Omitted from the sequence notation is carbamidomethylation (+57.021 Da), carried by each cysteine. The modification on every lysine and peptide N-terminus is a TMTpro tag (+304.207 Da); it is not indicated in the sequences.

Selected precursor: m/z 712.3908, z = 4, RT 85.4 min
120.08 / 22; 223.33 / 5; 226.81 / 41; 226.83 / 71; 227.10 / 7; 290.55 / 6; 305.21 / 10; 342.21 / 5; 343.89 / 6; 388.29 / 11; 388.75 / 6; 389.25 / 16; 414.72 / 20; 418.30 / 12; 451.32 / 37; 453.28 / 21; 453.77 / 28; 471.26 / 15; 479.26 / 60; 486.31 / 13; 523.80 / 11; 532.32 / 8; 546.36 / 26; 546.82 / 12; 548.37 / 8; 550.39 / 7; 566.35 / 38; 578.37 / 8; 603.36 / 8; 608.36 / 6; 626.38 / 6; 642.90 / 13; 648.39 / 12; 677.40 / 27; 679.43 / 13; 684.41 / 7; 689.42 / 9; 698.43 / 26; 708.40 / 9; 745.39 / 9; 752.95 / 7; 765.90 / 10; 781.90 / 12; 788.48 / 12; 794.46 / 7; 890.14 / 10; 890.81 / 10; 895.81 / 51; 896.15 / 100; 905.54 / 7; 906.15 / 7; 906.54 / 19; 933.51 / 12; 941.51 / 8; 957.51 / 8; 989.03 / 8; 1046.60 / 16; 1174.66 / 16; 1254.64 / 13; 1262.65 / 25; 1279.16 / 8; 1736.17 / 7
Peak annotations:
120.08	Imm-F
305.21	cleaved tag
418.30	b1
451.32	y1
471.26	y5++
546.36	b2
566.35	y2
677.40	b3
679.43	y3
794.46	y4
933.51	b5
957.51	y13++
1046.60	b6
1174.66	b7
Sequence: LQMQQLQQNNIVYFDLDK (99%)
Calculated monoisotopic mass: 2845.5293 Da
Matched intensity: 25%
Order not fixed by the main ion series: Q8-Y13

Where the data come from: The peptides come from proteins digested with trypsin. The instrument was Orbitrap Fusion Lumos.